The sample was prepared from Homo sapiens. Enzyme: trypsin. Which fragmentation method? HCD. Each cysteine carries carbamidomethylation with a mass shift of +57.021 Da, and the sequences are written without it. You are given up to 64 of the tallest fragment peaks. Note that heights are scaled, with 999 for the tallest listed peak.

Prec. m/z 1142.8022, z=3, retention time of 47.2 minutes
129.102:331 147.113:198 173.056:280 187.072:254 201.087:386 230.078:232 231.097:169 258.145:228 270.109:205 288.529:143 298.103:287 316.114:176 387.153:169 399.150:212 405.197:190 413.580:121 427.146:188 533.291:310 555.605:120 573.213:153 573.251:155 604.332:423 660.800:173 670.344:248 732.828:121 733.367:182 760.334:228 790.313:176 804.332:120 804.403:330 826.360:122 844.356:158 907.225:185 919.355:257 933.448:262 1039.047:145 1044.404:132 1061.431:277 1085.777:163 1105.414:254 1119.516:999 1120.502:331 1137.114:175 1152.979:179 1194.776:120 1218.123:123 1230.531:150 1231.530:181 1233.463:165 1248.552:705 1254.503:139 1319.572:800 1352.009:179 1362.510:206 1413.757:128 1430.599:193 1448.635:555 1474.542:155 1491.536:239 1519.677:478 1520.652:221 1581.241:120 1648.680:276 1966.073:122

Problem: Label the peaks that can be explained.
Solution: 147.113 y(1), 405.197 y(3), 533.291 y(4), 604.332 y(5), 733.367 y(6), 804.403 y(7), 933.448 y(8), 1119.516 y(10), 1248.552 y(11), 1319.572 y(12), 1448.635 y(13), 1519.677 y(14), 760.334 y(14) 2+, 1648.680 y(15), 1254.503 y(23) 2+, 173.056 b(1), 230.078 b(2), 790.313 b(7), 919.355 b(8), 1105.414 b(10), 1233.463 b(11), 1362.510 b(12), 1491.536 b(13), 129.102 y(1)-H2O, 258.145 y(2)-H2O, 1230.531 y(11)-H2O, 1231.530 y(11)-NH3, 1430.599 y(13)-H2O, 1152.979 y(21)-NH3 2+, 387.153 b(7)-NH3 2+, 1474.542 b(13)-NH3, 1137.114 parent-NH3 3+, 187.072 EG internal, 201.087 EA internal, 231.097 ET internal, 298.103 EEG-H2O internal, 316.114 EEG internal

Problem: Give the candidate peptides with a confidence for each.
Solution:
1. (+43.01)-EGSSEKEEGEQEEGETEAEAEGEEAEAKEEK | 99%

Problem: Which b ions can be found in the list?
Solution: b1, b2, b7, b8, b10, b11, b12 and b13.